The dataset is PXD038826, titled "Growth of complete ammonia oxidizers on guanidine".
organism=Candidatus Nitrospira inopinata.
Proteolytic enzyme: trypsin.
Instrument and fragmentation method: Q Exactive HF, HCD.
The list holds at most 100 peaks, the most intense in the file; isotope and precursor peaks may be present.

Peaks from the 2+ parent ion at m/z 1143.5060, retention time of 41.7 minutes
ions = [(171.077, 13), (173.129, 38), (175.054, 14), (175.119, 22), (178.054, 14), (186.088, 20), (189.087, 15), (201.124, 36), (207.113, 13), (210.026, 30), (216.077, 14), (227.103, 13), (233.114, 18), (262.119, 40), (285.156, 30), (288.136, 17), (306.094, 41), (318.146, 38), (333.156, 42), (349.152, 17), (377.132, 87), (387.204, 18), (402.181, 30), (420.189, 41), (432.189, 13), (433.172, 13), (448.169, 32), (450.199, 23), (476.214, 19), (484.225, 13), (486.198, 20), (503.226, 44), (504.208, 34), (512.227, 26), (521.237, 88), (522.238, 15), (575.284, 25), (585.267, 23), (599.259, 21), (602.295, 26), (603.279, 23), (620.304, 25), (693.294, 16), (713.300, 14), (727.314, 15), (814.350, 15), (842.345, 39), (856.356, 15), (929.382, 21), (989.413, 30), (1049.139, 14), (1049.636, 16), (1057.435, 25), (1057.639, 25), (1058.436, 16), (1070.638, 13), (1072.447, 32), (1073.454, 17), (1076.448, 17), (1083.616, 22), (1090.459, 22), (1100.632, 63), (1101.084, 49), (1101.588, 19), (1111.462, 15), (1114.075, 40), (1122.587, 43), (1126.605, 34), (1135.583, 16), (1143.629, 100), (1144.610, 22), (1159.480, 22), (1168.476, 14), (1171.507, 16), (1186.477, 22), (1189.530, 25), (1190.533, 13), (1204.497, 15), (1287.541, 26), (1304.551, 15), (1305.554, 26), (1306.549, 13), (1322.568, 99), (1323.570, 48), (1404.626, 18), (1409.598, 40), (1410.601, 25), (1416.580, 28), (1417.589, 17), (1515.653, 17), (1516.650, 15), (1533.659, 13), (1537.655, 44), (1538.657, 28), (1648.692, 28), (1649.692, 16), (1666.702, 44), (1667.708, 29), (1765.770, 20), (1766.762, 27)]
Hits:
* TSFNAVEGASPGGHYSNEFTVD: almost certain
Monoisotopic mass: 2284.9873 Da; Error: +4.5 ppm; Intensity explained: 39%; Cleavages seen: 9 of 21; Observed mass: 2284.997 Da; Peptide ends: one end was not made by the enzyme
Peak annotations: 171.077 b(2)-H2O, 189.087 b(2), 233.114 y(2), 285.156 internal NAV, 318.146 b(3)-H2O, 333.156 internal FNA, 349.152 internal SFN, 420.189 internal SFNA, 432.189 b(4)-H2O, 433.172 b(4)-NH3, 450.199 b(4), 503.226 b(5)-H2O, 504.208 b(5)-NH3, 512.227 internal PGGHY, 521.237 b(5), 522.238 b(5) iso1, 599.259 internal PGGHYS, 602.295 b(6)-H2O, 603.279 b(6)-NH3, 620.304 b(6), 1111.462 y(9), 1304.551 y(12)-H2O, 1322.568 y(12), 1323.570 y(12) iso1, 1409.598 y(13), 1410.601 y(13) iso1, 1537.655 y(15), 1538.657 y(15) iso1, 1648.692 y(16)-H2O, 1649.692 y(16)-H2O iso1, 1666.702 y(16), 1667.708 y(16) iso1, 1765.770 y(17), 1766.762 y(17) iso1